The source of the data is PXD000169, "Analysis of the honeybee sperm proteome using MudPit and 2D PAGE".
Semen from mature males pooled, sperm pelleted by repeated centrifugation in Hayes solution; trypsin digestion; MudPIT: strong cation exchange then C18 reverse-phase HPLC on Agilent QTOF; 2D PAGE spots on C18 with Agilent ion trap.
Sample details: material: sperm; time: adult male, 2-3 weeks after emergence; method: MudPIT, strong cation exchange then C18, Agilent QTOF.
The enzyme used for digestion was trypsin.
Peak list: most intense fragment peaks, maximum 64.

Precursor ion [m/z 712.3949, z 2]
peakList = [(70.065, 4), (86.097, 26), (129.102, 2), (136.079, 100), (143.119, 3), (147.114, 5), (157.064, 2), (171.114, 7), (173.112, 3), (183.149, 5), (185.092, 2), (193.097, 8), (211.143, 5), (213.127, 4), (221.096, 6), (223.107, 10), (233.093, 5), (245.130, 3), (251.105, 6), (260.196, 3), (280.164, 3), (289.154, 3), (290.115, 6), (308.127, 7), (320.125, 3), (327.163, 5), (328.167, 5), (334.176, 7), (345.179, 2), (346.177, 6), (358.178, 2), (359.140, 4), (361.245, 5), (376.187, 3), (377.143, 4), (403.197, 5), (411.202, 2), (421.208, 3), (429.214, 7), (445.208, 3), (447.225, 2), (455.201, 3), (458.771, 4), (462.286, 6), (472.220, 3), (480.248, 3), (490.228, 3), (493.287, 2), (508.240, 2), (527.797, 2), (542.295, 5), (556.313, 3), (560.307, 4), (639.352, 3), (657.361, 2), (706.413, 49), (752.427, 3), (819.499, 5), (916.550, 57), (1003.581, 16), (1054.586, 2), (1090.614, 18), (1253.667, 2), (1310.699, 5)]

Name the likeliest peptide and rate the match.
{"LGYSSPLPFTTIK": "secure"}

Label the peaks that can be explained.
136.079 immonium Y | 916.550 y8 | 706.413 y6 | 86.097 immonium L/I | 1090.614 y10 | 1003.581 y9 | 223.107 YS-CO internal | 193.097 GY-CO internal | 171.114 b2 | 334.176 b3 | 308.127 GYS internal | 462.286 y4 | 290.115 GYS-H2O internal | 346.177 PFT internal | 251.105 YS internal | 221.096 GY internal | 147.114 y1 | 211.143 PL internal | 183.149 PL-CO internal | 233.093 YS-H2O internal | 403.197 b4-H2O | 819.499 y7 | 328.167 PFT-H2O internal | 1310.699 y12 | 361.245 y3 | 560.307 PFTTI internal | 70.065 immonium P | 421.208 b4 | 245.130 PF internal | 480.248 a5 | 260.196 y2 | 490.228 b5-H2O | 143.119 a2 | 556.313 PLPFT internal | 447.225 PFTT internal | 129.102 y1-H2O | 185.092 SP internal | 508.240 b5 | 657.361 PLPFTT internal | 493.287 y9-H2O++ | 1253.667 y11

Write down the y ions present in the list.
y1, y2, y3, y4, y6, y7, y8, y9, y10, y11 and y12.

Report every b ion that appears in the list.
b2, b3, b4 and b5.